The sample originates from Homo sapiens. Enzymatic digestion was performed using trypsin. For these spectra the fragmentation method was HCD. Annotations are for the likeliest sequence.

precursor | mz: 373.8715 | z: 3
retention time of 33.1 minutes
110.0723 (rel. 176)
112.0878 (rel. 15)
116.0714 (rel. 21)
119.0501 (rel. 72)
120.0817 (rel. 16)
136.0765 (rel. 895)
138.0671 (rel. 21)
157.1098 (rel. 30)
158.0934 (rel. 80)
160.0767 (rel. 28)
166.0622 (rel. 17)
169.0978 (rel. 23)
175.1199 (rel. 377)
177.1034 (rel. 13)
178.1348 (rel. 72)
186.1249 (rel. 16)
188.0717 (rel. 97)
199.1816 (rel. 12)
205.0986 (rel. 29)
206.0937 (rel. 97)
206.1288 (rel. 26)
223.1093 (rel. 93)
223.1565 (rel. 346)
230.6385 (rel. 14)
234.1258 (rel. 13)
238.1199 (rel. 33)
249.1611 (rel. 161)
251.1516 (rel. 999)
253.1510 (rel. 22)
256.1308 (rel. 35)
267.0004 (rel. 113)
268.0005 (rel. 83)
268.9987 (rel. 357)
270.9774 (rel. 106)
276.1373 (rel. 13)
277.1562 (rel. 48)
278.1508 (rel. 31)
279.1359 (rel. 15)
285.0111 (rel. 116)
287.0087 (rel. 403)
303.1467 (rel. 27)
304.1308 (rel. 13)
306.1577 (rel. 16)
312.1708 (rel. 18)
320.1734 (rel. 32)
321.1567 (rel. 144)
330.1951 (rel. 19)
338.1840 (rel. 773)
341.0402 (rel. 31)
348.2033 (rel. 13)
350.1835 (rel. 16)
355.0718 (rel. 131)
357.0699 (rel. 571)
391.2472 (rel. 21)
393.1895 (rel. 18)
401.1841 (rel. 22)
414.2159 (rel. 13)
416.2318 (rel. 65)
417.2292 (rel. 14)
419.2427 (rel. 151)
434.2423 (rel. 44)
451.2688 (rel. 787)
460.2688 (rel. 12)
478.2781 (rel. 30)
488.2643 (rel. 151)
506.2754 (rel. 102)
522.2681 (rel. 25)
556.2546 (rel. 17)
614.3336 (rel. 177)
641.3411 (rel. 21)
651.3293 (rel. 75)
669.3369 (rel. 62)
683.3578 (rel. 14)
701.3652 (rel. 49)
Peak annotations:
immonium H: 110.0723
immonium R-NH3: 112.0878
immonium Y: 136.0765
y1-H2O: 157.1098
y1-NH3: 158.0934
PA internal: 169.0978
y1: 175.1199
a2: 223.1565
PAS-H2O internal: 238.1199
YL-CO internal: 249.1611
b2: 251.1516
PAS internal: 256.1308
YL internal: 277.1562
y2-H2O: 320.1734
y2-NH3: 321.1567
b3-H2O: 330.1951
y2: 338.1840
b3: 348.2033
a4: 391.2472
b4: 419.2427
y3-NH3: 434.2423
y3: 451.2688
a5: 478.2781
b5-H2O: 488.2643
b5: 506.2754
y4: 614.3336
a6: 641.3411
b6-H2O: 651.3293
b6: 669.3369
y5-H2O: 683.3578
y5: 701.3652
Sequence: HLPASYLYR (prob. 99%)
PTMs: none
Elemental formula: C53H78N14O13
Monoisotopic mass: 1118.5873 Da
Precursor error: +4.8 ppm
Source protein: Raftlin-2 (RFTN2, Q52LD8)
Location: 91-99
Organism: Homo sapiens
Stretches of unproven order: H1-L2